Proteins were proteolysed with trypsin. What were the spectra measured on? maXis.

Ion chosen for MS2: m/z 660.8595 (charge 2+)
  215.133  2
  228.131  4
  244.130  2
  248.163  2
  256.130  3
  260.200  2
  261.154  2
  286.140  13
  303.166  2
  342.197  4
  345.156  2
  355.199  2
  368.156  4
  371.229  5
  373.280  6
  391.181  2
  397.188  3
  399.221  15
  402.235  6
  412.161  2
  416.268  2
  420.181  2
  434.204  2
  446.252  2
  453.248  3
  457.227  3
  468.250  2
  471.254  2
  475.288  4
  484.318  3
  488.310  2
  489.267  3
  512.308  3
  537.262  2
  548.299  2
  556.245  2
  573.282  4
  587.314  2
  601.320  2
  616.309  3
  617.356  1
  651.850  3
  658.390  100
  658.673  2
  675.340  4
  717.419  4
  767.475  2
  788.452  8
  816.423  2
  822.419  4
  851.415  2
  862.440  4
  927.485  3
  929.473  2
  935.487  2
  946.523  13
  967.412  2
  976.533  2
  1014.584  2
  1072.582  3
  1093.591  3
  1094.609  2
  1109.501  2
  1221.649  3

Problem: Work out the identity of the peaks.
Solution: 228.131 (b3), 244.130 (y2-NH3), 261.154 (y2), 475.288 (y4), 651.850 (p-H2O++), 717.419 (y6), 788.452 (y7), 929.473 (b10-H2O), 946.523 (y9), 1093.591 (y10), 1221.649 (y12)

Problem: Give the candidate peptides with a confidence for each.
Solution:
1) VGAFSAALETINK [99%]

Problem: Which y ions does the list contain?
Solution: y2, y4, y6, y7, y9, y10 and y12.

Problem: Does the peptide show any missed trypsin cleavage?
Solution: None were missed.